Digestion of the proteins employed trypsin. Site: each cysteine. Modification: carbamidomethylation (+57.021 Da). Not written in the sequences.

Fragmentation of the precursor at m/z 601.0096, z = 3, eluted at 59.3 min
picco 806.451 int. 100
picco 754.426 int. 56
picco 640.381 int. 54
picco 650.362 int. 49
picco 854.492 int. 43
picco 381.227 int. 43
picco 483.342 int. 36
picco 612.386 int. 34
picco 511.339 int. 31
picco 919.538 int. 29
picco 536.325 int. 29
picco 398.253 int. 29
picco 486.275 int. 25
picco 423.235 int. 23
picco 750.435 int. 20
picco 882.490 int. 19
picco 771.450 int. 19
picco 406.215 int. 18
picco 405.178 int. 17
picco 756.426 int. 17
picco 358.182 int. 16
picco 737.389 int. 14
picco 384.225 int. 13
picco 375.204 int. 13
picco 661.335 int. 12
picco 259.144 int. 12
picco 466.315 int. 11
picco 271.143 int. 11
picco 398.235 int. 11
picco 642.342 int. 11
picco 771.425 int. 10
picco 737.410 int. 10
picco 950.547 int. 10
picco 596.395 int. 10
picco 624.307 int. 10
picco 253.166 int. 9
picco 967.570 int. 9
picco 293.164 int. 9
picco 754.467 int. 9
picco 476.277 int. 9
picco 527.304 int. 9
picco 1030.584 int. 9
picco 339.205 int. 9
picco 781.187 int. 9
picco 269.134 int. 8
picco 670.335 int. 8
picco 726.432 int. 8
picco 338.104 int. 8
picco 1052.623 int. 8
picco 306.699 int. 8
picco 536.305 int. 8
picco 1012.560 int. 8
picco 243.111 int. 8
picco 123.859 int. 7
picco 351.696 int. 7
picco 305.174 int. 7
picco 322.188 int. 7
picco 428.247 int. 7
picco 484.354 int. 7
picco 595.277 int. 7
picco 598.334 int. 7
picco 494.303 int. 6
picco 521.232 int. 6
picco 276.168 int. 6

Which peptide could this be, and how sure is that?
IRQLENQLGVNLFTR 0.99

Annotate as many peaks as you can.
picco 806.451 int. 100 [y7]
picco 754.426 int. 56 [b6]
picco 640.381 int. 54 [b5]
picco 650.362 int. 49 [y5]
picco 854.492 int. 43 [a7]
picco 381.227 int. 43 [b3-NH3]
picco 483.342 int. 36 [a4]
picco 612.386 int. 34 [a5]
picco 511.339 int. 31 [b4]
picco 919.538 int. 29 [y8]
picco 536.325 int. 29 [y4]
picco 398.253 int. 29 [b3]
picco 486.275 int. 25 [none]
picco 423.235 int. 23 [y3]
picco 750.435 int. 20 [none]
picco 882.490 int. 19 [b7]
picco 771.450 int. 19 [none]
picco 406.215 int. 18 [y3-NH3]
picco 405.178 int. 17 [none]
picco 756.426 int. 17 [none]
picco 358.182 int. 16 [none]
picco 737.389 int. 14 [b6-NH3]
picco 384.225 int. 13 [LGVN internal]
picco 375.204 int. 13 [NLF internal]
picco 661.335 int. 12 [none]
picco 259.144 int. 12 [y2-NH3]
picco 466.315 int. 11 [none]
picco 271.143 int. 11 [GVN internal]
picco 398.235 int. 11 [none]
picco 642.342 int. 11 [none]
picco 771.425 int. 10 [none]
picco 737.410 int. 10 [none]
picco 950.547 int. 10 [none]
picco 596.395 int. 10 [none]
picco 624.307 int. 10 [none]
picco 253.166 int. 9 [b2-NH3]
picco 967.570 int. 9 [none]
picco 293.164 int. 9 [none]
picco 754.467 int. 9 [none]
picco 476.277 int. 9 [none]
picco 527.304 int. 9 [none]
picco 1030.584 int. 9 [y9-NH3]
picco 339.205 int. 9 [none]
picco 781.187 int. 9 [none]
picco 269.134 int. 8 [none]
picco 670.335 int. 8 [none]
picco 726.432 int. 8 [a6]
picco 338.104 int. 8 [none]
picco 1052.623 int. 8 [none]
picco 306.699 int. 8 [none]
picco 536.305 int. 8 [none]
picco 1012.560 int. 8 [none]
picco 243.111 int. 8 [NQ internal]
picco 123.859 int. 7 [none]
picco 351.696 int. 7 [none]
picco 305.174 int. 7 [none]
picco 322.188 int. 7 [none]
picco 428.247 int. 7 [none]
picco 484.354 int. 7 [none]
picco 595.277 int. 7 [none]
picco 598.334 int. 7 [none]
picco 494.303 int. 6 [b4-NH3]
picco 521.232 int. 6 [none]
picco 276.168 int. 6 [y2]

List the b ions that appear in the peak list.
b3, b4, b5, b6 and b7.

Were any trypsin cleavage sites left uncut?
Cleavage was missed after R2, for a total of 1.